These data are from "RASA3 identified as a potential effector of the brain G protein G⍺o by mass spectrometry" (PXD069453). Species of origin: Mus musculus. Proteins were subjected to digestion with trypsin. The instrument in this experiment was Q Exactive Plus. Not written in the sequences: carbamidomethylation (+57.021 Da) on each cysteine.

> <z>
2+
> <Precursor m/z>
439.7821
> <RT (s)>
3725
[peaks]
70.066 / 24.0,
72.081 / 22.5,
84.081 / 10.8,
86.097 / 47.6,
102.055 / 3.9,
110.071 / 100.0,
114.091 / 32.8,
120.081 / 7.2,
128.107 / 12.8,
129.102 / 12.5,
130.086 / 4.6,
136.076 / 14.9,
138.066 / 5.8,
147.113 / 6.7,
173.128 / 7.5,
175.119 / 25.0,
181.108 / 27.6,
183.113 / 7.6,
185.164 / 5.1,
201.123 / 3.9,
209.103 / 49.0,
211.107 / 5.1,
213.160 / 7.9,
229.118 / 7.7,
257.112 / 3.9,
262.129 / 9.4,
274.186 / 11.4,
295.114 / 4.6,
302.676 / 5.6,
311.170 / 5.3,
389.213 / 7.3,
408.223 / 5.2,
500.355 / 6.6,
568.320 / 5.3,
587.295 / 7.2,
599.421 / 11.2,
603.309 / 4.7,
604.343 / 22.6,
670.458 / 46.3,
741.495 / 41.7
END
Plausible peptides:
1) HAAVLVLR, very high, 99%
Mods: none; Explained intensity: 61%; Cleavages seen: 5 of 7; Protein match: Serine/threonine-protein kinase mTOR (Mtor, Q9JLN9); Location: 166-173; Order taken from the database: L5-L7
Fragment assignments: {"y1": 175.119, "y4": 500.355, "y5": 599.421, "y6": 670.458, "y7": 741.495, "b2": 209.103, "b3-H2O": 262.129, "a2": 181.108, "internal VL-CO": 185.164, "internal VL": 213.160, "immonium V": 72.081, "immonium L/I": 86.097, "immonium H": 110.071}